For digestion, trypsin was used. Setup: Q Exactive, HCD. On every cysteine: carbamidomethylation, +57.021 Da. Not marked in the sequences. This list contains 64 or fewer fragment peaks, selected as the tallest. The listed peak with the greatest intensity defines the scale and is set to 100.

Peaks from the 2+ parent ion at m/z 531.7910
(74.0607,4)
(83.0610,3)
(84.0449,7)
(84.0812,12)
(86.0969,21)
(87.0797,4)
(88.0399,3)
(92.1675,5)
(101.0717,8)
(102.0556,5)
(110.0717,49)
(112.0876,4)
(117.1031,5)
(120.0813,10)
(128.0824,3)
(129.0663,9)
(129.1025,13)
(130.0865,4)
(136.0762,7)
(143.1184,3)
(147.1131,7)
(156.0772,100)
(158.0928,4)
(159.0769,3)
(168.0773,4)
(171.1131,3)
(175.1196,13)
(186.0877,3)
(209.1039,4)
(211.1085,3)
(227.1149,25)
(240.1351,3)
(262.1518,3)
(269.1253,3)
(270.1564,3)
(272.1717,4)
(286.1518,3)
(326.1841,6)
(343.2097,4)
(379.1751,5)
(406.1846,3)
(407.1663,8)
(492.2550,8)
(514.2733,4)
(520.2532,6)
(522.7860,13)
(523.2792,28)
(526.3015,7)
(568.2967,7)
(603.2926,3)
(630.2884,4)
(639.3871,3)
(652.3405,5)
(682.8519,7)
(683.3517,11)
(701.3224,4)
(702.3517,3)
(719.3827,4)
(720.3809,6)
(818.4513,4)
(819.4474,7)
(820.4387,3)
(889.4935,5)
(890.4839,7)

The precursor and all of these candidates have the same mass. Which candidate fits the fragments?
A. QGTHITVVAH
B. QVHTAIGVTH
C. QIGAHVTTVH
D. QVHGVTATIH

Pick A, QGTHITVVAH.

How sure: 99%
What each peak is: {"156.0772": "y1", "110.0717": "immonium H", "523.2792": "prec-NH3^2", "227.1149": "y2", "86.0969": "immonium L/I", "522.7860": "prec-H2O^2", "407.1663": "b4-NH3", "101.0717": "a1", "890.4839": "b9-NH3", "84.0449": "immonium Q-NH3", "819.4474": "b8-NH3", "526.3015": "y5", "326.1841": "y3", "520.2532": "b5-NH3", "889.4935": "b9-H2O", "209.1039": "y2-H2O", "158.0928": "a2", "74.0607": "immonium T", "818.4513": "b8-H2O", "719.3827": "b7-H2O", "168.0773": "b2-H2O", "171.1131": "int. VA", "143.1184": "int. VA-CO", "186.0877": "b2", "406.1846": "b4-H2O", "159.0769": "int. GT", "639.3871": "y6", "269.1253": "b3-H2O"}